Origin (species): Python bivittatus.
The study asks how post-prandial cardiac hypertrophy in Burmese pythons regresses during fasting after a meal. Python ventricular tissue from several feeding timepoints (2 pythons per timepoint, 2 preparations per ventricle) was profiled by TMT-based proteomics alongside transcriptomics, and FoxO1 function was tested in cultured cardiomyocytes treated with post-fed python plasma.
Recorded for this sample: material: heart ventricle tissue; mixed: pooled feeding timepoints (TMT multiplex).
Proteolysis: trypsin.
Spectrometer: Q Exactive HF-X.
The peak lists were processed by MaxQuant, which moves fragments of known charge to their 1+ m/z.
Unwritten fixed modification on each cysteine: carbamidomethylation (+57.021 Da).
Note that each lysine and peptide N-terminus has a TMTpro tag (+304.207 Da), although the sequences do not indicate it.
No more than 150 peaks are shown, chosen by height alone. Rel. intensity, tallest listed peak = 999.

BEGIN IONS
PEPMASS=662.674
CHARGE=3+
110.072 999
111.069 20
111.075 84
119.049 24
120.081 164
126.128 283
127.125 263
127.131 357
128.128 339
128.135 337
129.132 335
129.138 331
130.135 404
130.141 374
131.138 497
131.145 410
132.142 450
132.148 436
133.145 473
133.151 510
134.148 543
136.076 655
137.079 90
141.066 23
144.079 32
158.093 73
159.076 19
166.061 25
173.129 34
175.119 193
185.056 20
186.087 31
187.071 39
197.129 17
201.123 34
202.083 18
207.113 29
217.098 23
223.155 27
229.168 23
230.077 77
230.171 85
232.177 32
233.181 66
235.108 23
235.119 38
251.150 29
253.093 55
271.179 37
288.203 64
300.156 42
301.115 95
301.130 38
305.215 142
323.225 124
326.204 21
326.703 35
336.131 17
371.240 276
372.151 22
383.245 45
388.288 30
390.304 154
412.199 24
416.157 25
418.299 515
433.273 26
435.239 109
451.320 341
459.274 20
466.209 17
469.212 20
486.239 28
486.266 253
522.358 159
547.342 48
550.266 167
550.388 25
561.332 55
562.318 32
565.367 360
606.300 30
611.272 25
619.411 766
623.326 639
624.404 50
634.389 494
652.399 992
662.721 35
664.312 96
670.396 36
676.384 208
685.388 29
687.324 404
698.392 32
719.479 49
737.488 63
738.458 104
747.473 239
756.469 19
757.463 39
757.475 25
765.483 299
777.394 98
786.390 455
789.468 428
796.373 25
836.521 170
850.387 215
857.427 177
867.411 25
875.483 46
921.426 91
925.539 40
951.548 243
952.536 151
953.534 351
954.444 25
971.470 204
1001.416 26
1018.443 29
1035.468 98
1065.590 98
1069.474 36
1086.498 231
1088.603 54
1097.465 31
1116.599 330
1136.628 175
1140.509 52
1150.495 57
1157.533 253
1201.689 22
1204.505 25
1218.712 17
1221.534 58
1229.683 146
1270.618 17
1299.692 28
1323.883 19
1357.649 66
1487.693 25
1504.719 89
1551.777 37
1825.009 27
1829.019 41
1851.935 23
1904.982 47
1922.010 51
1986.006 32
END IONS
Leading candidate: IFSIADNAYHDM[Oxidation]LR (firm, 99%)
Modified residues: oxidation on M12 | Elemental formula: C82[13C]7H137N21[15N]2O26S | Monoisotopic mass: 1985.0001 Da | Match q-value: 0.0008 | Specificity: one end was not made by the enzyme
What each peak is: imm(H) 110.07; b3 652.40; imm(Y) 136.08; y5-CH4SO 623.33; reporter 134.15; b1 418.30; reporter 133.15; reporter 131.14; b3-H2O 634.39; reporter 133.15; y6-CH4SO 786.39; reporter 132.14; reporter 132.15; reporter 131.15; reporter 130.14; y5 687.32; reporter 130.14; b2 565.37; reporter 127.13; reporter 128.13; reporter 128.14; reporter 129.13; reporter 129.14; b4 765.48; reporter 126.13; y3-CH4SO 371.24; reporter 127.13; y4-CH4SO 486.27; y10-CH4SO 1157.53; b6 951.55; b4-H2O 747.47; y9-CH4SO 1086.50; y6 850.39; y8-CH4SO 971.47; y1 175.12; y7-CH4SO 857.43; b8 1136.63; b5 836.52; y4 550.27; imm(F) 120.08; a1 390.30; whole tag 305.22; y3 435.24; y8 1035.47; b7 1065.59; internal ADN 301.12; y7 921.43; imm(Y)+i 137.08; y13-CH4SO 1504.72; imm(H)+i 111.08; internal DN 230.08; y1-NH3 158.09; y12-CH4SO 1357.65; y2 288.20; a4 737.49; y10 1221.53; y9 1150.50; internal HD 253.09; a3 624.40; internal IAD 300.16; internal AD 187.07; internal YH 301.13; b11 1551.78; y2-NH3 271.18; internal SI-CO 173.13; internal SI 201.12; parent 1986.01; internal NA 186.09; y8-NH3 1018.44; internal FS-CO 207.11; b9 1299.69; y10²⁺ 611.27; y10-NH3 1204.51; internal YHD 416.16; internal FS 235.11; internal FS-H2O 217.10; internal ADNA 372.15; internal AD-CO 159.08; internal DN-CO 202.08; y11-CH4SO 1270.62